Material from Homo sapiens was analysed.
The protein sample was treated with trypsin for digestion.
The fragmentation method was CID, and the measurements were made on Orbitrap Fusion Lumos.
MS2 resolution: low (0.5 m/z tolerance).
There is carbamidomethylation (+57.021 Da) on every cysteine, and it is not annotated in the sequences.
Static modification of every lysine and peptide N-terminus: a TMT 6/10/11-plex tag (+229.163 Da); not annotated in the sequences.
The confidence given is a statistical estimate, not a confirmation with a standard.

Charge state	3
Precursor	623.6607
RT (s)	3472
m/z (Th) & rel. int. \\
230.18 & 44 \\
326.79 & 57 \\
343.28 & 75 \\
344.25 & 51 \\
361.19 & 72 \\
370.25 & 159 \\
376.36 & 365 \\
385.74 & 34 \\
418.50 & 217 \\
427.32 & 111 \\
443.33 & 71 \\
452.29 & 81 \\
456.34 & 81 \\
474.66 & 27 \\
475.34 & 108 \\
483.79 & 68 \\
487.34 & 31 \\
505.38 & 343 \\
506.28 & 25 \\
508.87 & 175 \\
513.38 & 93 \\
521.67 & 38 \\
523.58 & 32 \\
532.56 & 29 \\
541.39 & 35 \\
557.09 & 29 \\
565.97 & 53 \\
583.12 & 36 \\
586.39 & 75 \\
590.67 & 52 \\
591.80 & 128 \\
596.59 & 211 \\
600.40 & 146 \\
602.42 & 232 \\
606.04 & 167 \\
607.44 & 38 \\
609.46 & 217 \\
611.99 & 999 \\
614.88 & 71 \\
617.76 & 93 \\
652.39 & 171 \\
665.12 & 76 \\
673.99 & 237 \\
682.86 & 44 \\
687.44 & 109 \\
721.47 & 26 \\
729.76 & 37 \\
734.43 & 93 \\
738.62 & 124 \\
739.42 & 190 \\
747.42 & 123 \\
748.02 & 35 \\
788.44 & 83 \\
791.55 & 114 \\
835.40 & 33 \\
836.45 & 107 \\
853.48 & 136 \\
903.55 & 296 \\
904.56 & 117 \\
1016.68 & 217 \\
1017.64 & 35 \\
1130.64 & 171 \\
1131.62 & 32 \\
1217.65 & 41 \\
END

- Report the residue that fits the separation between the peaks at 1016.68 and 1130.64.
  The separation is 113.96, consistent with asparagine (N) at residue mass 114.04.

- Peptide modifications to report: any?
  Reportable modification: yes; oxidation on M10.

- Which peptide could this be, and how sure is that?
  DQLTTDLNSM[Oxidation]EK
ID confidence: 99%

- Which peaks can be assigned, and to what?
  326.79 is y_3(2+); 370.25 is y_4(2+); 376.36 is y_1; 427.32 is y_5(2+); 443.33 is b_6-H2O(2+); 452.29 is b_6(2+); 456.34 is b_2-NH3; 483.79 is y_6(2+); 487.34 is y_2-H2O; 505.38 is y_2; 506.28 is y_2 isotope; 508.87 is b_7(2+); 541.39 is y_7(2+); 565.97 is b_8(2+); 586.39 is b_3; 591.80 is y_8(2+); 600.40 is b_9-H2O(2+); 609.46 is b_9(2+); 617.76 is parent-H2O(3+); 652.39 is y_3; 673.99 is b_10-H2O(2+); 682.86 is b_10(2+); 687.44 is b_4; 721.47 is y_4-H2O; 738.62 is b_11-H2O(2+); 739.42 is y_4; 747.42 is b_11(2+); 788.44 is b_5; 835.40 is y_5-H2O; 836.45 is y_5-NH3; 853.48 is y_5; 903.55 is b_6; 904.56 is b_6 isotope; 1016.68 is b_7; 1017.64 is b_7 isotope; 1130.64 is b_8; 1131.62 is b_8 isotope; 1217.65 is b_9

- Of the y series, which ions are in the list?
  y1, y2, y3, y4, y5, y6, y7 and y8.

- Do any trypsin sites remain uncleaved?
  Missed cleavages: none.

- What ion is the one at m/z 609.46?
  For m/z 609.46, the assignment is b_9(2+): the first 9 residues (DQLTTDLNS), charge 2+.

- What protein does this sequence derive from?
  Transforming acidic coiled-coil-containing protein 3 (TACC3, Q9Y6A5), residues 709 to 720.